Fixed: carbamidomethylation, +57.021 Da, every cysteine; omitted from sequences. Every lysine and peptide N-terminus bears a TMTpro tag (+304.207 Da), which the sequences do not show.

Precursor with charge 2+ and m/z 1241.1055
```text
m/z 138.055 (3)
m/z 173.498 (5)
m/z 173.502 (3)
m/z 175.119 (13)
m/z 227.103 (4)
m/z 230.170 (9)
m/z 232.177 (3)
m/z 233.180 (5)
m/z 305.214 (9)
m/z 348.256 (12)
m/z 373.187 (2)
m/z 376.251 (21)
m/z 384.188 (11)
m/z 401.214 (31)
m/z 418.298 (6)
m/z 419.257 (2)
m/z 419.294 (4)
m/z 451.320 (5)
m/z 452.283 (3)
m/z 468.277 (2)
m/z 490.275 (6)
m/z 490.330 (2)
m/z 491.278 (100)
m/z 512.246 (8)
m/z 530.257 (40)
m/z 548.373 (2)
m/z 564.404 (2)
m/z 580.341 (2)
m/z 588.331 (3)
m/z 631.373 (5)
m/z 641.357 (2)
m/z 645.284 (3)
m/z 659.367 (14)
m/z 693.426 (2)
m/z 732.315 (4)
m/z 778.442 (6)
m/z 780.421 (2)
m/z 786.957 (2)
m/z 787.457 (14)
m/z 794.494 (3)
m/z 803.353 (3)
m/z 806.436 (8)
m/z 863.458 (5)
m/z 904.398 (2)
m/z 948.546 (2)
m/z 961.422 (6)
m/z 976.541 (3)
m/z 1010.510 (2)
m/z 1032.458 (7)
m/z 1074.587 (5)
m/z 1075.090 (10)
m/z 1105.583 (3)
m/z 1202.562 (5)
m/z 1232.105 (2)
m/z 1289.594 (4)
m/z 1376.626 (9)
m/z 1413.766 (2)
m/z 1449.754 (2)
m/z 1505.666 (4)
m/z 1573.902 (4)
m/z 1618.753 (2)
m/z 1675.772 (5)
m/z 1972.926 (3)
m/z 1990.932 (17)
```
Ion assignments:
175.119,y1
227.103,internal EP
305.214,whole tag
348.256,a1
373.187,internal PAFG
376.251,b1
384.188,y3-NH3
401.214,y3
491.278,b2
512.246,y4-H2O
530.257,y4
588.331,b3
631.373,a4
641.357,b4-H2O
645.284,y5
659.367,b4
732.315,y6
778.442,a5
803.353,y7
806.436,b5
863.458,b6
904.398,y8
948.546,a7
961.422,y9
976.541,b7
1032.458,y10
1105.583,b8
1202.562,y12
1232.105,prec-H2O^2
1289.594,y13
1376.626,y14
1449.754,b12
1505.666,y15
1618.753,y16
1675.772,y17
1972.926,y20-H2O
1990.932,y20
First choice: ADPAFGLESSGIAGTASDEPER, 0.99
Matched intensity: 78%
Backbone bonds with an ion: 19 of 21
Stretches of unproven order: G11-I12, P20-E21

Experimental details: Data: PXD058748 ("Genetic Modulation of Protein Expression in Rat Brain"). The biological material was derived from Rattus norvegicus. The enzyme used for digestion was trypsin. Mass spectrometer Orbitrap Fusion, fragmentation HCD.